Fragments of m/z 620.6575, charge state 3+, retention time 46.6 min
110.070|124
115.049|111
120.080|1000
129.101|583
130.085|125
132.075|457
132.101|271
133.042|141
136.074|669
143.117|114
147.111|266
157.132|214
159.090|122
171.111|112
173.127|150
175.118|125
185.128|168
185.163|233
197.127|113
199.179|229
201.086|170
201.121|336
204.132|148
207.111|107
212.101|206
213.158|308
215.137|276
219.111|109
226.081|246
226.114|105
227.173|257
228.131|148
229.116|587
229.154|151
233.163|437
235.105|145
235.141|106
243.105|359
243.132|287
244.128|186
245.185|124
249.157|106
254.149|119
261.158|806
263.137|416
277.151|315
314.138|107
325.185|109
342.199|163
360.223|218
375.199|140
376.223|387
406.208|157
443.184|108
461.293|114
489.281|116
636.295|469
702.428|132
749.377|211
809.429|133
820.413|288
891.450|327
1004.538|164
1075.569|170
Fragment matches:
y1 +K	147.111
y3 +C[Carbamidomethyl]V	406.208
y5 +TE	636.295
y6 +I	749.377
y6(2+)	375.199
y7 +A	820.413
y8 +A	891.450
y9 +L	1004.538
y10 +A	1075.569
y15(2+)	809.429
b2 +NQ	243.105
b3 +A	314.138
b4 +E	443.184
y1-H2O	129.101
y1-NH3	130.085
y2-NH3	229.154
b2-NH3	226.081
Imm-C(cam)	133.042
Possible identities:
  NQAEVDKALAAITEC[Carbamidomethyl]VK, 99%
Modifications: carbamidomethylation on C15
Chemical formula: C78H134N22O28S
Mass error: +2.6 ppm
Bond coverage: 11 of 16
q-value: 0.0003
Neutral mass: 1858.951 Da
Order not shown by the fragments: N1-Q2, V5-K7, T13-E14, C15-V16

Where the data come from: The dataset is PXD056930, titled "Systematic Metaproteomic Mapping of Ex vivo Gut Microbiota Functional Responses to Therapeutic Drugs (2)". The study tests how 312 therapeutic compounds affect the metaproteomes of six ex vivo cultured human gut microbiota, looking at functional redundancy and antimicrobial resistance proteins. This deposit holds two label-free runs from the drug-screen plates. Experimental condition: organism: human gut metagenome; material: feces (ex vivo cultured gut microbiota). Cleavage enzyme: trypsin. Spectra were recorded on Orbitrap Exploris 480 using HCD fragmentation.